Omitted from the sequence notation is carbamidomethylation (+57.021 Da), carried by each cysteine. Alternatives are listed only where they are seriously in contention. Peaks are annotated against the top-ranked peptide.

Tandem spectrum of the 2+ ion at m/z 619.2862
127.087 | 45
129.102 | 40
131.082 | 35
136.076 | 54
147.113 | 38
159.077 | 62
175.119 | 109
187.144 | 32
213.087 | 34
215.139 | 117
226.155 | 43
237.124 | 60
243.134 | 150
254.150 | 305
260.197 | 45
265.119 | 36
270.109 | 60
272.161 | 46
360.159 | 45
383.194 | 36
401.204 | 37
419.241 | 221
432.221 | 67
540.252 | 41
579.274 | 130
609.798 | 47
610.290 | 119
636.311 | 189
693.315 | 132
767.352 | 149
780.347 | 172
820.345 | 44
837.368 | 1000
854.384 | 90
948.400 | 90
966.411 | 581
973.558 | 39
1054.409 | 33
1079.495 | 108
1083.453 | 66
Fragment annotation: 175.119 y1+ | 419.241 y3+ | 579.274 y4+ | 693.315 y5+ | 780.347 y6+ | 837.368 y7+ | 966.411 y8+ | 1079.495 y9+ | 540.252 y9++ | 159.077 b2+ | 272.161 b3+ | 401.204 b4+ | 820.345 y7-NH3+ | 948.400 y8-H2O+ | 254.150 b3-H2O+ | 383.194 b4-H2O+ | 131.082 a2+ | 187.144 int TL-CO | 215.139 int TL | 243.134 int LE
Sequence: GTLEGSNCPFR
Assignment confidence: very high
Modified residues: only the fixed ones
Formula: C51H80N16O18S
Theoretical neutral mass: 1236.5557 Da
Precursor mass error: +1.7 ppm
Bond coverage: 8 of 10
Observed mass: 1236.558 Da
Likely co-fragmented peptide: GPDNSMGFGAER [z=2] - 270.109 b3+ | 432.221 y4+ | 636.311 y6+ | 767.352 y7+ | 854.384 y8+ | 1083.453 y10+

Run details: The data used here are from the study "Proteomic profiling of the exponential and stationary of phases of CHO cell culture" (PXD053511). organism=Cricetulus griseus. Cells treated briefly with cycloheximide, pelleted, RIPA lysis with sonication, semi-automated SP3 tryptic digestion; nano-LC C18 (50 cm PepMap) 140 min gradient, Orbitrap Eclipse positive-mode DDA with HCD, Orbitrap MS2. The enzyme used for digestion was trypsin. Spectra were recorded on Orbitrap Eclipse using HCD fragmentation.